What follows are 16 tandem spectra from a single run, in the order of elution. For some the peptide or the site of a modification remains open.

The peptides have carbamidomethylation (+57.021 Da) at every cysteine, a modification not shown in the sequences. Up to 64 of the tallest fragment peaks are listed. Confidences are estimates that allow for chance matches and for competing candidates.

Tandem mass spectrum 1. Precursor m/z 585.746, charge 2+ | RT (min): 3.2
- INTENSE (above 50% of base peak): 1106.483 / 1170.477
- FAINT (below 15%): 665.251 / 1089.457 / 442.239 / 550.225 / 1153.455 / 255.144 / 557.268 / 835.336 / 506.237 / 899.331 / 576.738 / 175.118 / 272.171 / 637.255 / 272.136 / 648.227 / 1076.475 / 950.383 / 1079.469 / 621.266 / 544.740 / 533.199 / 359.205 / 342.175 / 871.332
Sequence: RDYDDM[Oxidation]SPR
Match confidence: 99%
Close rivals: none
Labelled peaks: [(175.118, "y1"), (255.144, "y2-17"), (272.136, "b2"), (272.171, "y2"), (342.175, "y3-17"), (359.205, "y3"), (442.239, "y4-64"), (506.237, "y4"), (533.199, "b4-17"), (550.225, "b4"), (557.268, "y5-64"), (576.738, "p-18(2+)"), (621.266, "y5"), (637.255, "a5"), (648.227, "b5-17"), (665.251, "b5"), (950.383, "y8-64"), (1170.477, "p")]

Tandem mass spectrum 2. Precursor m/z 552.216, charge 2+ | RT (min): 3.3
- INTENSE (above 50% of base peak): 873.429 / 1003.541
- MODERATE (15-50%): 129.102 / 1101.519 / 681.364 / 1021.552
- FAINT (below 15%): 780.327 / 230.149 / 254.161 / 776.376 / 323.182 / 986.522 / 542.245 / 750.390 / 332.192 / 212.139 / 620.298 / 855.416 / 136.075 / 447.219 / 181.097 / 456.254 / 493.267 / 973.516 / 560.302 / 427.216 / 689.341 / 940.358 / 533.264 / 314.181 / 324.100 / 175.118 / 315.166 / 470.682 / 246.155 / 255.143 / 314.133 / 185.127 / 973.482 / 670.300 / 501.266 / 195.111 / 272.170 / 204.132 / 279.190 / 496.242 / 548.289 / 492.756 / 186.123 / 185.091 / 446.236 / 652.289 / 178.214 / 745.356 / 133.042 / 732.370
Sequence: YCCSSAEAR
Match confidence: 90%
Close rivals: none
Labelled peaks: [(133.042, "imm. C(cam)"), (136.075, "imm. Y"), (175.118, "y1"), (246.155, "y2"), (324.100, "b2"), (446.236, "y4"), (470.682, "y8(2+)"), (533.264, "y5"), (620.298, "y6"), (780.327, "y7"), (940.358, "y8")]
Another precursor seems to contribute: TKPSELDQGK (2+), giving y2 204.132, b2 230.149, y3 332.192, y4 447.219, y5 560.302, y6 689.341, y7 776.376, y8 873.429

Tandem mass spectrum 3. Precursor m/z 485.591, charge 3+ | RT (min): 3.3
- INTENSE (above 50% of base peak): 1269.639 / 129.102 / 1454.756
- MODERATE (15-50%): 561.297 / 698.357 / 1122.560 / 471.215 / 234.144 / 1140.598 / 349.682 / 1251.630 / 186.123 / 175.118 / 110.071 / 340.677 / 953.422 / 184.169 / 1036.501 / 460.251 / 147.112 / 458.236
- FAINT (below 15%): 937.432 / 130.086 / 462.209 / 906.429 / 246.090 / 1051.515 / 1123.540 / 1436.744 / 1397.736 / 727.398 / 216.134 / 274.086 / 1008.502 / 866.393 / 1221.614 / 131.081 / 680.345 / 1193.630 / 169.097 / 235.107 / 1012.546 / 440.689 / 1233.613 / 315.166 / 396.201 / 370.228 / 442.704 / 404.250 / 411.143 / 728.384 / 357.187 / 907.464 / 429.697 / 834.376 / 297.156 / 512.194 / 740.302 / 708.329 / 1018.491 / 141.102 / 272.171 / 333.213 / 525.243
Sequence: GKEQERPPEAVSK
Match confidence: 99%
Close rivals: none
Labelled peaks: [(129.102, "y1-18"), (130.086, "y1-17"), (147.112, "y1"), (169.097, "b2-17"), (186.123, "b2"), (216.134, "y2-18"), (234.144, "y2"), (297.156, "b3-18"), (315.166, "b3"), (333.213, "y3"), (404.250, "y4"), (727.398, "y7"), (1012.546, "y9"), (1051.515, "b9"), (1122.560, "b10"), (1140.598, "y10"), (1193.630, "a11"), (1221.614, "b11"), (1251.630, "y11-18"), (1269.639, "y11"), (1397.736, "y12"), (1454.756, "p")]

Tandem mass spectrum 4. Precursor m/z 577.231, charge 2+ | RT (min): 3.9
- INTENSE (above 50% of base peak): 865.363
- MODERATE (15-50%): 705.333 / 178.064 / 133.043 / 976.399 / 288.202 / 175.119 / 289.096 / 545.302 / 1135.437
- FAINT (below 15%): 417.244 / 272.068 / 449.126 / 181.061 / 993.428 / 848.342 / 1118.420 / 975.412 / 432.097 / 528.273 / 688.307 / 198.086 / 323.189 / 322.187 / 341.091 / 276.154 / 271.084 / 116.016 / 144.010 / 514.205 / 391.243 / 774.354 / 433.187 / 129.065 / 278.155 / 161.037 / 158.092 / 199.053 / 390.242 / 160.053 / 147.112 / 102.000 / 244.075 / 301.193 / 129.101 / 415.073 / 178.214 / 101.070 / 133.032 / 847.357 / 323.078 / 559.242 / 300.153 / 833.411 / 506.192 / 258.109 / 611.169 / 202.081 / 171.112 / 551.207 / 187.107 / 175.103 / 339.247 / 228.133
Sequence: CQCCQELR
Match confidence: 99%
Close rivals: none
Labelled peaks: [(101.070, "imm. Q"), (133.043, "a1"), (158.092, "y1-17"), (175.119, "y1"), (258.109, "int. QE"), (271.084, "b2-18"), (272.068, "b2-17"), (288.202, "y2"), (289.096, "b2"), (417.244, "y3"), (432.097, "b3-17"), (433.187, "y6(2+)"), (449.126, "b3"), (528.273, "y4-17"), (545.302, "y4"), (688.307, "y5-17"), (705.333, "y5"), (847.357, "y6-18"), (848.342, "y6-17"), (865.363, "y6"), (975.412, "y7-18"), (976.399, "y7-17"), (993.428, "y7")]

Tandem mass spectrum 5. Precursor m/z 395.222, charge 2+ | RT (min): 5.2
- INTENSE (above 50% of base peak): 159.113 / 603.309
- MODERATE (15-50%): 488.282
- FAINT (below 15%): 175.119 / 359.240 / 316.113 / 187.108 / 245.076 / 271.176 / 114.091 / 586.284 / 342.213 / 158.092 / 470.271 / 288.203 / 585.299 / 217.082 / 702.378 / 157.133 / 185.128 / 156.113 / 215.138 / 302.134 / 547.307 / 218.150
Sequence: LESLEAK
Match confidence: 65%
Close rivals: something unlisted (confidence 35%)
Labelled peaks: [(215.138, "a2"), (218.150, "y2"), (547.307, "y5")]

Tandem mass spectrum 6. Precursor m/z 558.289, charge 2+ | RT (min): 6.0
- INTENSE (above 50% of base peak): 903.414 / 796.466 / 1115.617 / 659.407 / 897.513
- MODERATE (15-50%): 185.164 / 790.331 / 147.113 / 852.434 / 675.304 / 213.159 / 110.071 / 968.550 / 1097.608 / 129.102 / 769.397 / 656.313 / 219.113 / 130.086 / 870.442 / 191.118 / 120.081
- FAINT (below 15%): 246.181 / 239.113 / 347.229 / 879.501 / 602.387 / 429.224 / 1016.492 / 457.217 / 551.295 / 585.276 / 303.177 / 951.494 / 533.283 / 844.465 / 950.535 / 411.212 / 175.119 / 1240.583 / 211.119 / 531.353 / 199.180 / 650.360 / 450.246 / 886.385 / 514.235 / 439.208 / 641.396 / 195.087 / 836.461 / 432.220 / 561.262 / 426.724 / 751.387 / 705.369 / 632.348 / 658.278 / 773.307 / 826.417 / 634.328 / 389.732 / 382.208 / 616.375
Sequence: VILDNEEQR
Match confidence: 99%
Close rivals: none
Labelled peaks: [(175.119, "y1"), (185.164, "a2"), (213.159, "b2"), (303.177, "y2"), (432.220, "y3"), (561.262, "y4"), (658.278, "y5-17"), (675.304, "y5"), (773.307, "y6-17"), (790.331, "y6"), (886.385, "y7-17"), (903.414, "y7"), (1016.492, "y8")]

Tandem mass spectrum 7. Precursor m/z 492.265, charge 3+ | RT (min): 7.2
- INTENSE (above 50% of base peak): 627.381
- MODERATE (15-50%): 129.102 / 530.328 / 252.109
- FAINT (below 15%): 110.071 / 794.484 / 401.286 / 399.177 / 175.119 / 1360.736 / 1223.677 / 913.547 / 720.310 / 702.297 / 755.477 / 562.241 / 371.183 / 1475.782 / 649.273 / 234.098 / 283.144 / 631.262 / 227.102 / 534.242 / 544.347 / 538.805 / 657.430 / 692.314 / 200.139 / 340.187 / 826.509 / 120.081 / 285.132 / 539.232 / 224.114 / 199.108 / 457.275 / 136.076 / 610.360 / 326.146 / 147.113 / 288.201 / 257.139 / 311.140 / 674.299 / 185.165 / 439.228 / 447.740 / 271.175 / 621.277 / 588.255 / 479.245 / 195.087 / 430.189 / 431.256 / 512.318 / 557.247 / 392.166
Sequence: GGHFYSAKPEILR
Match confidence: 99%
Close rivals: none
Labelled peaks: [(110.071, "imm. H"), (120.081, "imm. F"), (136.076, "imm. Y"), (175.119, "y1"), (195.087, "int. GH"), (199.108, "int. PE-28"), (200.139, "int. AK"), (224.114, "a3"), (227.102, "int. PE"), (234.098, "b3-18"), (252.109, "b3"), (257.139, "int. HF-28"), (271.175, "y2-17"), (283.144, "int. FY-28"), (285.132, "int. HF"), (288.201, "y2"), (311.140, "int. FY"), (340.187, "int. PEI"), (371.183, "a4"), (399.177, "b4"), (401.286, "y3"), (457.275, "y8(2+)"), (512.318, "y4-18"), (530.328, "y4"), (534.242, "a5"), (538.805, "y9(2+)"), (562.241, "b5"), (610.360, "y5-17"), (621.277, "a6"), (627.381, "y5"), (631.262, "b6-18"), (649.273, "b6"), (692.314, "a7"), (702.297, "b7-18"), (720.310, "b7"), (755.477, "y6"), (826.509, "y7"), (913.547, "y8"), (1223.677, "y10"), (1360.736, "y11")]

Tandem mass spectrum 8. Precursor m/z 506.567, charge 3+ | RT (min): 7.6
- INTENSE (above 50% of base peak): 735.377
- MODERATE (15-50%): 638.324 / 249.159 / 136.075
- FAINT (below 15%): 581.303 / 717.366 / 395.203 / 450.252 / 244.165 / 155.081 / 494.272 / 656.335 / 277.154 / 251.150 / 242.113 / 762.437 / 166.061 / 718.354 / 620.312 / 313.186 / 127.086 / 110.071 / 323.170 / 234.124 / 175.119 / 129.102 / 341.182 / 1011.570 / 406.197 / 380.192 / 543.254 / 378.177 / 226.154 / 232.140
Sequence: LEDLEFDHEQSR
Match confidence: 60%
Close rivals: something unlisted (confidence 40%)
Labelled peaks: [(110.071, "imm. H"), (175.119, "y1")]
Another precursor seems to contribute: LYPGSVYGR (2+), giving y2 232.140, b2 277.154, y3 395.203, y4 494.272, y5 581.303, y6 638.324, y7 735.377

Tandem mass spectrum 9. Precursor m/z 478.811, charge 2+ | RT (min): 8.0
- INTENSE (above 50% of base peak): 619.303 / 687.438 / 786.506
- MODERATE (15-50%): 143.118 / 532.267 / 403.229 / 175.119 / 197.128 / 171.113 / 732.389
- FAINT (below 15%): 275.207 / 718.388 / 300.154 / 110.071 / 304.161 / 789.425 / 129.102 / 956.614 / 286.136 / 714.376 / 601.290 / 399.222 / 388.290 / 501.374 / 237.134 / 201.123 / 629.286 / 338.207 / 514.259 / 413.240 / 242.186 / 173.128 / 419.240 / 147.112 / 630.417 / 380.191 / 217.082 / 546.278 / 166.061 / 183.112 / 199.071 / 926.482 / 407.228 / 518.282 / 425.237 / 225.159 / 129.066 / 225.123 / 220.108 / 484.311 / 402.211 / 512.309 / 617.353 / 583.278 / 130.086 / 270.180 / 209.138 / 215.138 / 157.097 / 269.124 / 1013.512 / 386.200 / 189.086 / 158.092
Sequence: GLELKVVAK
Match confidence: 80%
Close rivals: something unlisted (confidence 20%)
Labelled peaks: [(129.102, "y1-18"), (130.086, "y1-17"), (143.118, "a2"), (147.112, "y1"), (171.113, "b2"), (201.123, "y2-17"), (270.180, "int. VVA"), (300.154, "b3"), (413.240, "b4"), (484.311, "int. LELK"), (786.506, "y7"), (956.614, "p")]

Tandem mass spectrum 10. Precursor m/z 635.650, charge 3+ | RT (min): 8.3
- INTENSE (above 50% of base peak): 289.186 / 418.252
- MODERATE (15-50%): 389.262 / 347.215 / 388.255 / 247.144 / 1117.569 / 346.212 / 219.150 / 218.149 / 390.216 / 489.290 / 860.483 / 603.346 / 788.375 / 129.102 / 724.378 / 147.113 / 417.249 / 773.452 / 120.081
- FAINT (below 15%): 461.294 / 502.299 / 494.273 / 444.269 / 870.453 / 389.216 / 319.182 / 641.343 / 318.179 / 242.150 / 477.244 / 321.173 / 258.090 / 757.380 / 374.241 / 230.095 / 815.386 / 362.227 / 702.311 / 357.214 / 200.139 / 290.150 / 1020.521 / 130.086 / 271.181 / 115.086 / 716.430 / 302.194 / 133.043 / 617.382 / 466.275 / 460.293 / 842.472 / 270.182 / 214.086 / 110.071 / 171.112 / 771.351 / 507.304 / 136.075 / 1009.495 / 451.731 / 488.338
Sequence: KDIHFM[Oxidation]PCSGLTGANIK
Match confidence: 50%
Close rivals: KDIHFM[Oxidation]PCSGLTGANLK (confidence 50%)
Leucine and isoleucine cannot be told apart here.
Labelled peaks (top candidate): [(110.071, "imm. H"), (120.081, "imm. F"), (129.102, "y1-18"), (130.086, "y1-17"), (133.043, "imm. C(cam)"), (147.113, "y1"), (321.173, "b5(2+)"), (357.214, "b3"), (374.241, "y3"), (466.275, "a4"), (477.244, "b4-17"), (494.273, "b4"), (502.299, "y5"), (603.346, "y6"), (641.343, "b5"), (716.430, "y7"), (724.378, "b6-64"), (771.351, "b6-17"), (773.452, "y8"), (788.375, "b6"), (842.472, "y9-18"), (860.483, "y9"), (1020.521, "y10"), (1117.569, "y11")]

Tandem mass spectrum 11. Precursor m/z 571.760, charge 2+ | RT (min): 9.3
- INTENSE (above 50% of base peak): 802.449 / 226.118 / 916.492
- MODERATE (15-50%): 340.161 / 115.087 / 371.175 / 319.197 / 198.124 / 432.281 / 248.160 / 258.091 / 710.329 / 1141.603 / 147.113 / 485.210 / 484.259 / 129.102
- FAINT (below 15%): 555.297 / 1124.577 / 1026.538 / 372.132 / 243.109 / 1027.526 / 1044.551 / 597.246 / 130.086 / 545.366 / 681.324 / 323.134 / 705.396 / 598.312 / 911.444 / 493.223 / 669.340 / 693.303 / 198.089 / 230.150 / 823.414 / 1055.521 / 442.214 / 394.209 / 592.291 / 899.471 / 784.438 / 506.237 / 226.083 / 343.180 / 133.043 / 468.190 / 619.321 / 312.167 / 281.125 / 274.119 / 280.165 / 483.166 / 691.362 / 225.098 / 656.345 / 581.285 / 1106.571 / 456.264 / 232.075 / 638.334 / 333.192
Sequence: ACGYVVCWK
Match confidence: 90%
Close rivals: none
Labelled peaks: [(129.102, "y1-18"), (130.086, "y1-17"), (133.043, "imm. C(cam)"), (147.113, "y1"), (232.075, "b2"), (333.192, "y2"), (493.223, "y3"), (592.291, "y4"), (691.362, "y5"), (911.444, "y7")]

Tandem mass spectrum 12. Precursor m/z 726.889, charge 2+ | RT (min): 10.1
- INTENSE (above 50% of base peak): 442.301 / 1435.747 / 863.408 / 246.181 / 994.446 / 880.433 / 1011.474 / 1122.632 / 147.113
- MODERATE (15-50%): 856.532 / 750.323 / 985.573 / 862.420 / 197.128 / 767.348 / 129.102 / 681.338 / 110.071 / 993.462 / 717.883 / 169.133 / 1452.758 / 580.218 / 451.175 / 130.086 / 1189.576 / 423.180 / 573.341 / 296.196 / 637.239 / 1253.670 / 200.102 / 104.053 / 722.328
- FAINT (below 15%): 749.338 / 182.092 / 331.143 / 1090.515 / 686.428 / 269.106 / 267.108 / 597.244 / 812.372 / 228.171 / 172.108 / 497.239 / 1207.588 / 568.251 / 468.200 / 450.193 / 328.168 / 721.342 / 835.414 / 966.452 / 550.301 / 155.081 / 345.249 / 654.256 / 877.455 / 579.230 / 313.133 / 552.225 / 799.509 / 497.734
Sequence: QAMHEGLLMPVVK
Match confidence: 99%
Close rivals: none
Labelled peaks: [(104.053, "imm. M"), (110.071, "imm. H"), (129.102, "y1-18"), (130.086, "y1-17"), (147.113, "y1"), (169.133, "int. PV-28"), (172.108, "a2"), (182.092, "b2-18"), (197.128, "int. PV"), (200.102, "b2"), (228.171, "y2-18"), (246.181, "y2"), (267.108, "int. HE"), (269.106, "int. MH"), (296.196, "int. PVV"), (313.133, "b3-18"), (328.168, "int. MPV"), (331.143, "b3"), (345.249, "y3"), (442.301, "y4"), (450.193, "b4-18"), (451.175, "b4-17"), (468.200, "b4"), (497.239, "b9-18(2+)"), (573.341, "y5"), (579.230, "b5-18"), (580.218, "b5-17"), (597.244, "b5"), (637.239, "b6-17"), (686.428, "y6"), (717.883, "p-18(2+)"), (749.338, "b7-18"), (750.323, "b7-17"), (767.348, "b7"), (799.509, "y7"), (856.532, "y8"), (862.420, "b8-18"), (863.408, "b8-17"), (880.433, "b8"), (985.573, "y9"), (993.462, "b9-18"), (994.446, "b9-17"), (1011.474, "b9"), (1090.515, "b10-18"), (1122.632, "y10"), (1189.576, "b11-18"), (1207.588, "b11"), (1253.670, "y11"), (1452.758, "p")]

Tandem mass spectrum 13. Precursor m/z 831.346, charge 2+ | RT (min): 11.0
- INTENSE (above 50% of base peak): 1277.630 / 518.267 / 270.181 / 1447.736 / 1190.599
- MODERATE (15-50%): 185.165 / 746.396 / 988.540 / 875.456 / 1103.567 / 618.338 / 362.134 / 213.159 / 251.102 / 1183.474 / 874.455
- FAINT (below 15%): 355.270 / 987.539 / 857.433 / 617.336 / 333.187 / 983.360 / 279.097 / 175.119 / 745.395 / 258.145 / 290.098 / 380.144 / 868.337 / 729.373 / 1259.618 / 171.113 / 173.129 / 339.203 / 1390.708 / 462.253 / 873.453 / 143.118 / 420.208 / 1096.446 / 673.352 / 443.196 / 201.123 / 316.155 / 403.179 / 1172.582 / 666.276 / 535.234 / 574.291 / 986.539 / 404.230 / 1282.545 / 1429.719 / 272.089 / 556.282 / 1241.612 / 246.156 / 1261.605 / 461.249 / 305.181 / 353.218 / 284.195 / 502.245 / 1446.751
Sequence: DYTVSLDSDMDDASK
Match confidence: 90%
Close rivals: none
Labelled peaks: [(251.102, "a2"), (279.097, "b2"), (305.181, "y3"), (362.134, "b3-18"), (380.144, "b3"), (403.179, "y4-17"), (420.208, "y4"), (535.234, "y5"), (666.276, "y6"), (868.337, "y8"), (983.360, "y9"), (1096.446, "y10"), (1183.474, "y11"), (1282.545, "y12")]

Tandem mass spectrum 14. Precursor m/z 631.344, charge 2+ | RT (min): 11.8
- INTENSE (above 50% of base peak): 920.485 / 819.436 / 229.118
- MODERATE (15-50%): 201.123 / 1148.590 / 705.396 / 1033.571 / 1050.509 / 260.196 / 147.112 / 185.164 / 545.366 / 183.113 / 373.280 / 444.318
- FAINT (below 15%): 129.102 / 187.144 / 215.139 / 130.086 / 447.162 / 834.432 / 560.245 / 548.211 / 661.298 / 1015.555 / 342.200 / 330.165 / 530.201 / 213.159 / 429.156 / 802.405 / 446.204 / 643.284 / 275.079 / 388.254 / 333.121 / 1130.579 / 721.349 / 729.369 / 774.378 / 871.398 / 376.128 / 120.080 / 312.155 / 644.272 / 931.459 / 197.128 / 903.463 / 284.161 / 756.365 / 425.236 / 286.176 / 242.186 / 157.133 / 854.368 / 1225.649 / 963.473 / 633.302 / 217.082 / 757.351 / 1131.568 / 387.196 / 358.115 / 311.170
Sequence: LDLTNCTAILK
Match confidence: 99%
Close rivals: none
Labelled peaks: [(129.102, "y1-18"), (130.086, "y1-17"), (147.112, "y1"), (187.144, "int. LT-28"), (197.128, "int. LT-18"), (201.123, "a2"), (215.139, "int. LT"), (229.118, "b2"), (242.186, "y2-18"), (260.196, "y2"), (275.079, "int. NC"), (286.176, "int. TAI"), (312.155, "int. DLT-18"), (330.165, "int. DLT"), (333.121, "int. CTA"), (342.200, "b3"), (358.115, "int. TNC-18"), (373.280, "y3"), (376.128, "int. TNC"), (425.236, "b4-18"), (444.318, "y4"), (446.204, "int. CTAI"), (447.162, "int. NCTA"), (545.366, "y5"), (705.396, "y6"), (802.405, "y7-17"), (819.436, "y7"), (871.398, "b8-18"), (903.463, "y8-17"), (920.485, "y8"), (1015.555, "y9-18"), (1033.571, "y9"), (1130.579, "y10-18"), (1131.568, "y10-17"), (1148.590, "y10")]

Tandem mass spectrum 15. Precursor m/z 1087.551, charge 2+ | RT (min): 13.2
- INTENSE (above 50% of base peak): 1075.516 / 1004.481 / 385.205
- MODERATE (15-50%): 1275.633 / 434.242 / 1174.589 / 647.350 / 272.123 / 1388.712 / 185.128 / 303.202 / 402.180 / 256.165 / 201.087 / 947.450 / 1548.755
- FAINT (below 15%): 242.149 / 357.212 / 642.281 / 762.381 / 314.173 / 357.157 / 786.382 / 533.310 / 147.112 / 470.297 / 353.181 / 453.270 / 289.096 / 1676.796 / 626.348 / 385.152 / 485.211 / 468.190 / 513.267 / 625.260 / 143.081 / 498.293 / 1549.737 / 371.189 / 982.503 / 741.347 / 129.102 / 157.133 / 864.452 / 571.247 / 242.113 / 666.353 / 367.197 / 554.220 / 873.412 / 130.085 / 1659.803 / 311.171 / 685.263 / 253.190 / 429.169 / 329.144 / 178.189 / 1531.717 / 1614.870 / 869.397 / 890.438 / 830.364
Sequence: IAAELQCLTVAGGQDNVMGVK
Match confidence: 99%
Close rivals: none
Labelled peaks: [(129.102, "y1-18"), (130.085, "y1-17"), (143.081, "int. AA"), (147.112, "y1"), (157.133, "a2"), (185.128, "b2"), (201.087, "int. AE"), (242.149, "int. LQ"), (256.165, "b3"), (272.123, "int. AAE"), (289.096, "int. QC"), (303.202, "y3"), (329.144, "int. DNV"), (353.181, "int. ELQ-18"), (357.212, "a4"), (367.197, "b4-18"), (371.189, "int. ELQ"), (385.205, "b4"), (402.180, "int. LQC"), (434.242, "y4"), (470.297, "a5"), (498.293, "b5"), (533.310, "y5"), (626.348, "b6"), (647.350, "y6"), (762.381, "y7"), (786.382, "b7"), (873.412, "y8-17"), (890.438, "y8"), (947.450, "y9"), (982.503, "b9-18"), (1004.481, "y10"), (1075.516, "y11"), (1174.589, "y12"), (1275.633, "y13"), (1388.712, "y14"), (1531.717, "y15-17"), (1548.755, "y15"), (1676.796, "y16")]

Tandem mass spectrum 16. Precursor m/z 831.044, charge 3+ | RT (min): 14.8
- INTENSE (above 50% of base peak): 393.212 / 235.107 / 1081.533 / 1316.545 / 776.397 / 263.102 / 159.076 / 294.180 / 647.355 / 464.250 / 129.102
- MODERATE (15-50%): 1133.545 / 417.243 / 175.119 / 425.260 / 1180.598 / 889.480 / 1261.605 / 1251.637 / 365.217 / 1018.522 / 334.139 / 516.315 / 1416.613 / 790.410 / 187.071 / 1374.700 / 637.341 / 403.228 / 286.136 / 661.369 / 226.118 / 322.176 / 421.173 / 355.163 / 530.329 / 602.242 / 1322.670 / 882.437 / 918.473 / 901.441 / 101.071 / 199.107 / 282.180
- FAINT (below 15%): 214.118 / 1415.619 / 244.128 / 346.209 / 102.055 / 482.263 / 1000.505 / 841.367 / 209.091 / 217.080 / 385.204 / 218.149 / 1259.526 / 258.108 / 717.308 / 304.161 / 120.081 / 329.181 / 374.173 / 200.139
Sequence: DFAMDGLVNIVGGCCGSTPDHIR
Match confidence: 90%
Close rivals: none
Labelled peaks: [(120.081, "imm. F"), (175.119, "y1"), (214.118, "int. VGG"), (235.107, "a2"), (263.102, "b2"), (334.139, "b3"), (385.204, "int. DGLV"), (425.260, "y3"), (637.341, "y5"), (882.437, "y8"), (1259.526, "y11"), (1316.545, "y12"), (1415.619, "y13")]

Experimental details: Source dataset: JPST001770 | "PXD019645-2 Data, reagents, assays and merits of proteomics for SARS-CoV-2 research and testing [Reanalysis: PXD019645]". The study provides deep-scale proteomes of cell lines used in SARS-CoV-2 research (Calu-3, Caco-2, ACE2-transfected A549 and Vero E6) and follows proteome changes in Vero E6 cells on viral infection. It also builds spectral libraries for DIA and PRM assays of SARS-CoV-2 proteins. Proteolysis: trypsin. Data were collected on Orbitrap Fusion Lumos.